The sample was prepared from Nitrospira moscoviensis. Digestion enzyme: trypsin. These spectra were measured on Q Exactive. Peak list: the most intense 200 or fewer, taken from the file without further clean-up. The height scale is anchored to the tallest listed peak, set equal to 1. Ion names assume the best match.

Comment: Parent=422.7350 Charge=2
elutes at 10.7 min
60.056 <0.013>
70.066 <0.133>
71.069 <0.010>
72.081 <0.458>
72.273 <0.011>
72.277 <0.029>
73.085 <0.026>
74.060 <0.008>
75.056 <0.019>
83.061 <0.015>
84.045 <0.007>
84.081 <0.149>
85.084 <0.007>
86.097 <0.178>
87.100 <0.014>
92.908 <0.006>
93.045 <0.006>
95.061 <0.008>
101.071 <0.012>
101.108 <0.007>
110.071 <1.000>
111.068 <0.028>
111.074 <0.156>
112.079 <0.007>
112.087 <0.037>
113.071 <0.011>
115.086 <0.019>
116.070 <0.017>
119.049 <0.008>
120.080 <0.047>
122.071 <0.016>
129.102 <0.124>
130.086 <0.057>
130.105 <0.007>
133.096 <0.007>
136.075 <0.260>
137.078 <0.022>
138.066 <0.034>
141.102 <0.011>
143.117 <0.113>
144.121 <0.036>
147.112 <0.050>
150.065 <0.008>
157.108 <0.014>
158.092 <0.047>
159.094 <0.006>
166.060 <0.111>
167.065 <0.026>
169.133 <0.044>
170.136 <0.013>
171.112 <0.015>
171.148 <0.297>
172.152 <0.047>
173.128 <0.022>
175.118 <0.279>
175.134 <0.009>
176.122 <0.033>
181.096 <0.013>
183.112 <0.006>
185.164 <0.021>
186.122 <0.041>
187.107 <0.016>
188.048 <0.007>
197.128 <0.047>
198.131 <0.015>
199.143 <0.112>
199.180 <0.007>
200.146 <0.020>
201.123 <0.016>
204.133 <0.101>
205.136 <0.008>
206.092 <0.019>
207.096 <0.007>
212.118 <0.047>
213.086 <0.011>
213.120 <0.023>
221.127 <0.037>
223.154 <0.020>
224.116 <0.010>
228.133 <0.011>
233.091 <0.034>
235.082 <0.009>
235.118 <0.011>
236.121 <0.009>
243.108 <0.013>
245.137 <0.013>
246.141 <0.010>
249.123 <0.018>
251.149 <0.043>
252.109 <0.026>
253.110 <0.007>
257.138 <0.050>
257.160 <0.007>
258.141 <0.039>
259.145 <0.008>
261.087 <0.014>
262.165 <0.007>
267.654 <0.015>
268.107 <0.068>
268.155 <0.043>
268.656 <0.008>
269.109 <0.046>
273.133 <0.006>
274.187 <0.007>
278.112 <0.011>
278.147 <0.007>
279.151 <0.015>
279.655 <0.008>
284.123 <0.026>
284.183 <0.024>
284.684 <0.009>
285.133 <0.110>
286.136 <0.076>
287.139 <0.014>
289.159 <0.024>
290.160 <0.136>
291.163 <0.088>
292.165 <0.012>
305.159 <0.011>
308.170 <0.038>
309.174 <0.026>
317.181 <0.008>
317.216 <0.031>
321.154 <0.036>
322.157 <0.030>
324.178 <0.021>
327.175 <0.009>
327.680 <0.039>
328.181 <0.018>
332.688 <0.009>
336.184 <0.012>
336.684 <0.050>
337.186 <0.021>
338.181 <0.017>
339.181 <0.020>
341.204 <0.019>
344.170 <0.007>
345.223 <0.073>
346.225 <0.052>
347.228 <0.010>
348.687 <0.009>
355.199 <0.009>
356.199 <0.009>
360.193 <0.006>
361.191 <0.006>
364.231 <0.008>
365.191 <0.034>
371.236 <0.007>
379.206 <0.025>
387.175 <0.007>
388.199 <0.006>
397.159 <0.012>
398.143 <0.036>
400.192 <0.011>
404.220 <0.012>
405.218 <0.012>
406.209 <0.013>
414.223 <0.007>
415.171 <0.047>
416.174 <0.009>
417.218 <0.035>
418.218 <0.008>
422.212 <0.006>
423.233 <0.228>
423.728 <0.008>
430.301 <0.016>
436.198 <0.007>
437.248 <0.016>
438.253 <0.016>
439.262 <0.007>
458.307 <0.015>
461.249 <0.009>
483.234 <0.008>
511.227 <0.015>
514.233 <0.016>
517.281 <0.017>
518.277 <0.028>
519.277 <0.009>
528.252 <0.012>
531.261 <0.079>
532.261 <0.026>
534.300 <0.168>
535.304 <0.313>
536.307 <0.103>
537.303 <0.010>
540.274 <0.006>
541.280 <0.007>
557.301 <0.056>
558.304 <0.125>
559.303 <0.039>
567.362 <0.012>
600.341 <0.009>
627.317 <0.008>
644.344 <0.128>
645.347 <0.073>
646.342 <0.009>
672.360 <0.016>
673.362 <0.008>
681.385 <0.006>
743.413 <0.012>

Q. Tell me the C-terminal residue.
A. K (lysine).

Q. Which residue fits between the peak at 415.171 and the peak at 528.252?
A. The match is leucine or isoleucine (L/I): gap 113.081, residue mass 113.084.

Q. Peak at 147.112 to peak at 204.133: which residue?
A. Gap 57.021: glycine (G), residue mass 57.021.

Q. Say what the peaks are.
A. 147.11 is y1 +K, 204.13 is y2 +G, 317.22 is y3 +I, 430.30 is y4 +L, 567.36 is y5 +H, 284.18 is y5++, 341.20 is y6++ +N, 278.11 is b2 +YN, 415.17 is b3 +H, 528.25 is b4 +L, 129.10 is y1-H2O, 130.09 is y1-NH3, 186.12 is y2-H2O, 187.11 is y2-NH3, 332.69 is y6-NH3++, 261.09 is b2-NH3, 397.16 is b3-H2O, 398.14 is b3-NH3, 511.23 is b4-NH3, 387.18 is a3, 414.22 is p-NH3++, 364.23 is internal HLI, 365.19 is internal NHL, 84.08 is imm(K-NH3), 86.10 is imm(L/I), 101.11 is imm(K), 110.07 is imm(H), 136.08 is imm(Y), 85.08 is imm(K-NH3) 13C, 87.10 is imm(L/I) 13C, 111.07 is imm(H) 13C, 112.08 is imm(H) 13C2, 130.11 is y1-H2O 13C, 137.08 is imm(Y) 13C, 205.14 is y2 13C, 284.68 is y5++ 13C, 416.17 is b3 13C

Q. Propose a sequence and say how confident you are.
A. {"YNHLIGK": "confident, 99%"}

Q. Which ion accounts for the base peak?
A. The annotation at m/z 110.071 is imm(H), which stands for the immonium ion of histidine.

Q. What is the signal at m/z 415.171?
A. m/z 415.171, ion b3, the first 3 residues (YNH), charge 1+.

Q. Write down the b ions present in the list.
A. b2, b3 and b4.

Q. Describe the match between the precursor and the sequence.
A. Taking 422.7374 as the calculated m/z, the error equals -5.7 ppm.